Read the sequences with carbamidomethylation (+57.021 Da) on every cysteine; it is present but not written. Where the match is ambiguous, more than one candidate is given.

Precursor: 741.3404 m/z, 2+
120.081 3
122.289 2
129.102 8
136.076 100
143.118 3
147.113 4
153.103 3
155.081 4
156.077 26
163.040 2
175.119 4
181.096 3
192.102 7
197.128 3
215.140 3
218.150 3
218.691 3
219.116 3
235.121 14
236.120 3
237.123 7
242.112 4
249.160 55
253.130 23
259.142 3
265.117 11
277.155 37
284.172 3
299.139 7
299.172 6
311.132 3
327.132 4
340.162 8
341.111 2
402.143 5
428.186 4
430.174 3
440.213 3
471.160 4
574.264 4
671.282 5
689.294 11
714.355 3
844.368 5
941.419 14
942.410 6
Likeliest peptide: LYYTPGSCSLSPH, 99%
Modified residues: only the fixed ones
Formula: C66H96N16O21S
Theoretical neutral mass: 1480.6657 Da
Mass error: +0.4 ppm
Matched intensity: 76%
Bond coverage: 8 of 12
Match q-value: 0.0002
Measured neutral mass: 1480.666 Da
Stretches of unproven order: L1-Y2, G6-C8, S9-L10
Assignments: 156.077 = y1+, 253.130 = y2+, 340.162 = y3+, 844.368 = y8+, 941.419 = y9+, 277.155 = b2+, 440.213 = b3+, 942.410 = b8+, 235.121 = y2-H2O+, 259.142 = b2-H2O+, 249.160 = a2+, 155.081 = int PG, 237.123 = int YT-CO, 242.112 = int PGS, 265.117 = int YT, 299.139 = int YY-CO, 327.132 = int YY, 402.143 = int PGSC, 136.076 = Y immonium

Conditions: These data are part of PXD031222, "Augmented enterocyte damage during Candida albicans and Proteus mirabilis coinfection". Species listed for the study: Candida albicans and Proteus mirabilis HI4320. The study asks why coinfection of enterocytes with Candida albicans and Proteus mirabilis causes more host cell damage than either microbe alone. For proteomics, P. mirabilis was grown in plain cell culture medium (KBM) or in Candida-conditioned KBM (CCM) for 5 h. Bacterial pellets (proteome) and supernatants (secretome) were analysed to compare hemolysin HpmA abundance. Sample details: strain: HI4320; medium: KBM cell culture medium; treatment: none (unconditioned medium); time: 5 h. The enzyme used for digestion was trypsin. These spectra were measured on Q Exactive HF.